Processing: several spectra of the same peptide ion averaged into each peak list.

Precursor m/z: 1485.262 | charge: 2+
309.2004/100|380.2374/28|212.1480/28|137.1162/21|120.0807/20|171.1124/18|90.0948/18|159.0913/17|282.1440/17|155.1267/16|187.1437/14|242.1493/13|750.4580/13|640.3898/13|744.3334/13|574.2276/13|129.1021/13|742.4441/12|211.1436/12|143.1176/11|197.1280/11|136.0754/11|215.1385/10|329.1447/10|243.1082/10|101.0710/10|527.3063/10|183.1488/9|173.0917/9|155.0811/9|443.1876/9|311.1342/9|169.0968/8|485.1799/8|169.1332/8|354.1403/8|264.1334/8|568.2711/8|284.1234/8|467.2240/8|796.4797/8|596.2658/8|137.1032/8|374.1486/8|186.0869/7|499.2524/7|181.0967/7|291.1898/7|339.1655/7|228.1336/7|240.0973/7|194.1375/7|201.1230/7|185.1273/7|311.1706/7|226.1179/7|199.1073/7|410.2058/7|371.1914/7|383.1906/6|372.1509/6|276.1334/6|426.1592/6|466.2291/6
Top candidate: AVAEGANMPTTIEATELFQQAGVLFAPGK[Label:13C(6)15N(2)], probability 90%
Modifications: a heavy SILAC label on K29; Monoisotopic mass: 2968.5096 Da; Explained intensity: 65%; Protein: NADP-specific glutamate dehydrogenase (gdhA, P00370); Position in protein: 342-370
Annotation: 155.1267 y(1) +K[Label:13C(6)15N(2)] | 212.1480 y(2) +G | 309.2004 y(3) +P | 380.2374 y(4) +A | 527.3063 y(5) +F | 640.3898 y(6) +L | 796.4797 y(8) +GV | 171.1124 b(2) +AV | 242.1493 b(3) +A | 371.1914 b(4) +E | 499.2524 b(6) +GA | 744.3334 b(8) +NM | 137.1162 y(1)-18 | 194.1375 y(2)-18 | 291.1898 y(3)-18 | 410.2058 b(5)-18 | 596.2658 b(7)-17 | 143.1176 a(2) | 155.0811 internal-PG | 169.0968 internal-AP | 173.0917 internal-AT | 181.0967 internal-PT-18 | 186.0869 internal-AN | 187.1437 internal-TI-28 | 197.1280 internal-TI-18 | 199.1073 internal-PT | 215.1385 internal-TI | 226.1179 internal-APG | 228.1336 internal-AGV | 243.1082 internal-GAN | 276.1334 internal-FQ | 329.1447 internal-AEGA | 372.1509 internal-EGAN | 374.1486 internal-GANM | 101.0710 immonium Q | 120.0807 immonium F

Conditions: The sample derives from Escherichia coli. Fragmentation = HCD.